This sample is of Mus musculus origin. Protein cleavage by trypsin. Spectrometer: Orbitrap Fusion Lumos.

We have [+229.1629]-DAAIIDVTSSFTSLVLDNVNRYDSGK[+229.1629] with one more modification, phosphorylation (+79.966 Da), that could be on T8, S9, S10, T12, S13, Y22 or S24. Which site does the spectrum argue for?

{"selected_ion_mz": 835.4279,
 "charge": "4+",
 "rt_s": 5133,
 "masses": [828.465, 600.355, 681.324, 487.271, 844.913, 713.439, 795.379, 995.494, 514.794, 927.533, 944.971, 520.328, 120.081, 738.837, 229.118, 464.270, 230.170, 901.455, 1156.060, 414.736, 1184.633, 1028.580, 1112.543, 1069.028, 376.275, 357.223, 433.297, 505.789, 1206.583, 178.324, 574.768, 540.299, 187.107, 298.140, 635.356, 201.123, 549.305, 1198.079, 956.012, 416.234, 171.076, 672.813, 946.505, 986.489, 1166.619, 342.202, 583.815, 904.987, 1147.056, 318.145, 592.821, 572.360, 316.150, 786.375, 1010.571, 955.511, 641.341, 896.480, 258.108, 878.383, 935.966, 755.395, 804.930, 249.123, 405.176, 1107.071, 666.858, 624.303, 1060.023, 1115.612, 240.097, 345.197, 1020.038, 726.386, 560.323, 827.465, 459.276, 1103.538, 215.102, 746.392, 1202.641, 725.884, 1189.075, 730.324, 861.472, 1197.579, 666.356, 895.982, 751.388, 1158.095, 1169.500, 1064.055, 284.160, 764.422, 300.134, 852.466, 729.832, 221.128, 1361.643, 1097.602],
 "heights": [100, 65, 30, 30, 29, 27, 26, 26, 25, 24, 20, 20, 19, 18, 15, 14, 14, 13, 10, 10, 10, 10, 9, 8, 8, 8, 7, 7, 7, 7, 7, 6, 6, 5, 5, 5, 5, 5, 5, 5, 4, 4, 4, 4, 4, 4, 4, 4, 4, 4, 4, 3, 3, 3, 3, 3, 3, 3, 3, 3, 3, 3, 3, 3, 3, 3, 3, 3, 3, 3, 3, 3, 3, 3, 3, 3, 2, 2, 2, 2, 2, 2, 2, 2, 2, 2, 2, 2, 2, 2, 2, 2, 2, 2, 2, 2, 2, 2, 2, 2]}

Placement on Y22 fits y3+ at 520.328 and y4+ at 635.356; placement on S24 does not. The ions y9++ at 681.324, y11++ at 795.379 and y12++ at 844.913 fit Y22 and not S13. Agreement with y9++ at 681.324, y11++ at 795.379 and y12++ at 844.913 is found for Y22 but not for T12. Position of the modification: Y22. Written out: [+229.1629]-DAAIIDVTSSFTSLVLDNVNRY[+79.9663]DSGK[+229.1629].

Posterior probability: 99%
Explained peaks: {"828.465": "b6+", "600.355": "b4+", "681.324": "y9++", "487.271": "b3+", "844.913": "y12++", "713.439": "b5+", "795.379": "y11++", "995.494": "y15++", "927.533": "b7+", "944.971": "y14++", "520.328": "y3+", "120.081": "immonium F", "738.837": "y10++", "229.118": "int(ID)", "230.170": "tag ion", "901.455": "y13++", "1156.060": "y18++", "1184.633": "b10-H2O+", "1028.580": "b8+", "1112.543": "y17++", "1069.028": "y16++", "376.275": "y1+", "433.297": "y2+", "1206.583": "y19++", "574.768": "y7++", "187.107": "int(DV-CO)", "298.140": "int(DVT-H2O)", "635.356": "y4+", "201.123": "int(VT)", "1198.079": "y19-NH3++", "416.234": "b2+", "672.813": "y9-NH3++", "986.489": "y15-H2O++", "342.202": "int(IID)", "1147.056": "y18-H2O++", "572.360": "a4+", "316.150": "int(DVT)", "786.375": "y11-H2O++", "1010.571": "b8-H2O+", "878.383": "y5+", "935.966": "y14-H2O++", "249.123": "int(FT)", "624.303": "y8++", "1060.023": "y16-H2O++", "1115.612": "b9+", "345.197": "b1+", "459.276": "a3+", "1103.538": "y17-H2O++", "215.102": "int(DV)", "1202.641": "b10+", "730.324": "y10-NH3++", "1197.579": "y19-H2O++", "729.832": "y10-H2O++", "221.128": "int(FT-CO)", "1361.643": "y9+", "1097.602": "b9-H2O+"}